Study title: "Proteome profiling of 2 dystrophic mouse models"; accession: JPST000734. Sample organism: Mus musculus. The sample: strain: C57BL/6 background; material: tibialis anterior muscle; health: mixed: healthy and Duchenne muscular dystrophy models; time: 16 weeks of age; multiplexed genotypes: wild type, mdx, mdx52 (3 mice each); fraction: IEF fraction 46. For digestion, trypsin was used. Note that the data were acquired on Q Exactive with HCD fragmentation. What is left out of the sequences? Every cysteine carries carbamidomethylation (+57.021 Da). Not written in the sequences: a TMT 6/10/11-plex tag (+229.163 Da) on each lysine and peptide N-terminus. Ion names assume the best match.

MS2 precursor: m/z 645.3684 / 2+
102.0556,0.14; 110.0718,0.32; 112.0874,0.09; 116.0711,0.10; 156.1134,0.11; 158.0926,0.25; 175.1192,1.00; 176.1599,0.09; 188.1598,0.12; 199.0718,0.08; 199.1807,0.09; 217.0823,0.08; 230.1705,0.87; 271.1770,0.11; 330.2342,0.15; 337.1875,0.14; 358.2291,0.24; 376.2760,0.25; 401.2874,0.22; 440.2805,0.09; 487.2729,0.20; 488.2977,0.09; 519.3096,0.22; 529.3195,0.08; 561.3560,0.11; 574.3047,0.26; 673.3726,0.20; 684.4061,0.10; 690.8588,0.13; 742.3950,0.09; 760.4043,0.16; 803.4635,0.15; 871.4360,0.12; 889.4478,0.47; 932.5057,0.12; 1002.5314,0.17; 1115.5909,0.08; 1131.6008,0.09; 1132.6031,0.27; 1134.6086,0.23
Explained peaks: 102.06 -> Imm-E, 112.09 -> Imm-R-NH3, 158.09 -> y1-NH3, 175.12 -> y1, 199.07 -> int. ES-H2O, 217.08 -> int. ES, 230.17 -> cleaved tag, 271.18 -> y2-NH3, 330.23 -> a1, 358.23 -> b1, 401.29 -> y3, 487.27 -> b2, 574.30 -> b3, 673.37 -> b4, 742.40 -> b5-H2O, 760.40 -> b5, 803.46 -> y7, 871.44 -> b6-H2O, 889.45 -> b6, 932.51 -> y8, 1002.53 -> b7
Proposed sequence: QESVSELLR
Reliability: 99%
PTMs: only the fixed ones | Elemental formula: C52[13C]4H97N14[15N]O19 | Monoisotopic mass: 1288.7190 Da | Error: +2.5 ppm | Matched intensity: 65% | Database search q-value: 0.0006 | Source protein: Ectonucleotide pyrophosphatase/phosphodiesterase family member 1 (Enpp1, P06802) | Position in protein: 886-894 | Species: Mus musculus | Order taken from the database: none